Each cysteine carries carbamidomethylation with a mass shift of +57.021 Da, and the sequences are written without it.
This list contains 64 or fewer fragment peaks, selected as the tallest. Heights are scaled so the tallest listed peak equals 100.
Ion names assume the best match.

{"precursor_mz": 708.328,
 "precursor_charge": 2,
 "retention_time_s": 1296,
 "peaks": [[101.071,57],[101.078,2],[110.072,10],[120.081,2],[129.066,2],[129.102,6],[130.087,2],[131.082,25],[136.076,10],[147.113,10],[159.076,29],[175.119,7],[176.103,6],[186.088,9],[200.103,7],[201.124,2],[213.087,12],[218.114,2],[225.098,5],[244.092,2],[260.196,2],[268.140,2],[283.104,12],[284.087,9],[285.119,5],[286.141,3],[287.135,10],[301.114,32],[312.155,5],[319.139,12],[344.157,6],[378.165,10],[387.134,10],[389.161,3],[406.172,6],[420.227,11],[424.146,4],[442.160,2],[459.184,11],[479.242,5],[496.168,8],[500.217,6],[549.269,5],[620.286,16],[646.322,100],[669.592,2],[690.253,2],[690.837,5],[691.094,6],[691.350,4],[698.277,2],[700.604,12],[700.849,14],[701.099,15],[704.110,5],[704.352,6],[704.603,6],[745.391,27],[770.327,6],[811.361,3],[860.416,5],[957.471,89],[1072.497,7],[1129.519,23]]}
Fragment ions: 147.113 y1 | 260.196 y2 | 420.227 y3 | 549.269 y4 | 646.322 y5 | 745.391 y6 | 860.416 y7 | 957.471 y8 | 479.242 y8++ | 1072.497 y9 | 1129.519 y10 | 159.076 b2 | 287.135 b3 | 344.157 b4 | 459.184 b5 | 770.327 b8 | 129.102 y1-H2O | 130.087 y1-NH3 | 620.286 y11-H2O++ | 442.160 b5-NH3 | 131.082 a2 | 186.088 int. QG | 200.103 int. AQ | 213.087 int. DP | 301.114 int. QGD | 312.155 int. PDV | 387.134 int. PEC | 500.217 int. PECL | 698.277 int. PDVPEC | 101.071 imm. Q
Best match: SAQGDPDVPECLK (99%)
Chemical formula: C58H94N16O23S
Calculated monoisotopic mass: 1414.6398 Da
Explained intensity: 72%
Stretches of unproven order: S1-A2

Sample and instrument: Source organism: Homo sapiens. Sample details: run type: fraction series; strain: Hep3B; material: cells; health: hepatocellular carcinoma; method: Q Exactive, data-dependent LC-MS/MS; fraction: fraction 17. The fragments were produced by HCD.